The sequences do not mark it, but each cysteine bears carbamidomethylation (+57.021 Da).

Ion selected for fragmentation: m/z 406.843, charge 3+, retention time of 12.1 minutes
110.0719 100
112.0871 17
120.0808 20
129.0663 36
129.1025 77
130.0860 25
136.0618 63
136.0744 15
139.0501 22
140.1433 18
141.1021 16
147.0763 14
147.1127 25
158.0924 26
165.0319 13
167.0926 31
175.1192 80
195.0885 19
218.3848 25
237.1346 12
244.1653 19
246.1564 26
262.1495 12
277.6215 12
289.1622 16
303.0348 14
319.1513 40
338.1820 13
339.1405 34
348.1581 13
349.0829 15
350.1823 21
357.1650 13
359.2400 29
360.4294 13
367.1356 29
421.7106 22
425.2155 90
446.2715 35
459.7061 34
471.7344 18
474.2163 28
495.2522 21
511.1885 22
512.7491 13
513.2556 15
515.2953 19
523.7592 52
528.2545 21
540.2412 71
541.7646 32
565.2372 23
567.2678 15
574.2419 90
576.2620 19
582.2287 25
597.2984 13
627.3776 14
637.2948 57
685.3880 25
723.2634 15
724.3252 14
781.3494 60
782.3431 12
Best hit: AGGDHGSPDSYR
P(correct): 99%
Alternative assignments: -
Modified residues: none
Chemical formula: C49H71N17O20
Explained intensity: 47%
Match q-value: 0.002
Taxon: Homo sapiens
Cleavage: one end was not made by the enzyme
Order not fixed by the main ion series: G3-D4
Matched peaks:
ion	m/z
imm H	110.07
imm R-NH3	112.09
b2	129.07
imm Y	136.07
a3	158.09
internal-HG-CO	167.09
y1	175.12
internal-HG	195.09
y5++	319.15
y2	338.18
internal-GGDH	367.14
y3	425.22
y8++	459.71
y4	540.24
y11-H2O++	565.24
y11++	574.24
b7	582.23
y5	637.29
y6	724.33
y7	781.35

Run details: Organism of origin: Homo sapiens. The sample was digested using trypsin. The spectra come from Q Exactive, and fragmentation was by HCD.